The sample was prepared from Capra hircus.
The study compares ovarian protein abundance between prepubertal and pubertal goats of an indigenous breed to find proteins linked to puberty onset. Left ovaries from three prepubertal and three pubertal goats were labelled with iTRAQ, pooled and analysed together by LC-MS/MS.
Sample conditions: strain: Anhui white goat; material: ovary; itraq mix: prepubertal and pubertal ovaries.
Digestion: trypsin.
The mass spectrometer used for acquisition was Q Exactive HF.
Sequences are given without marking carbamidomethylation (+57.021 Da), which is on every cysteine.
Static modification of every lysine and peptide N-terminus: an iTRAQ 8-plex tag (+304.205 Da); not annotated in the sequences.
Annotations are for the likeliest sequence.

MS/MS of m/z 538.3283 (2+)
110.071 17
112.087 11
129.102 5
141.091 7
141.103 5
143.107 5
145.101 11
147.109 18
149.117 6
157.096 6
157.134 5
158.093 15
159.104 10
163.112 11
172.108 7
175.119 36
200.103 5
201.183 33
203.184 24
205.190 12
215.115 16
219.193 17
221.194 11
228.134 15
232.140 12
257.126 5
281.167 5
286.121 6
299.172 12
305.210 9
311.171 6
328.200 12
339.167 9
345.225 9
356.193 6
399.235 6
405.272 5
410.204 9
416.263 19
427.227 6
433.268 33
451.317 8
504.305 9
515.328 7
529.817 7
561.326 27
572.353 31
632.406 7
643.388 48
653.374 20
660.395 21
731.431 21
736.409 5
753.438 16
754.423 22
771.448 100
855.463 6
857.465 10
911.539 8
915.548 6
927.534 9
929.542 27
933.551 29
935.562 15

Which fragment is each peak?
175.119 y1 +R, 232.140 y2 +G, 345.225 y3 +I, 416.263 y4 +A, 515.328 y5 +V, 572.353 y6 +G, 643.388 y7 +A, 433.268 b1 +Q, 504.305 b2 +A, 561.326 b3 +G, 660.395 b4 +V, 731.431 b5 +A, 158.093 y1-NH3, 215.115 y2-NH3, 328.200 y3-NH3, 399.235 y4-NH3, 405.272 a1, 529.817 precursor-NH3++, 228.134 AGV internal, 299.172 AGVA internal, 112.087 immonium R-NH3, 305.210 tag ion

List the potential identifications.
QAGVAIGR - 99%

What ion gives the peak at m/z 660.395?
Ion: b4. m/z: 660.395. Corresponds to the first 4 residues (QAGV), charge 1+.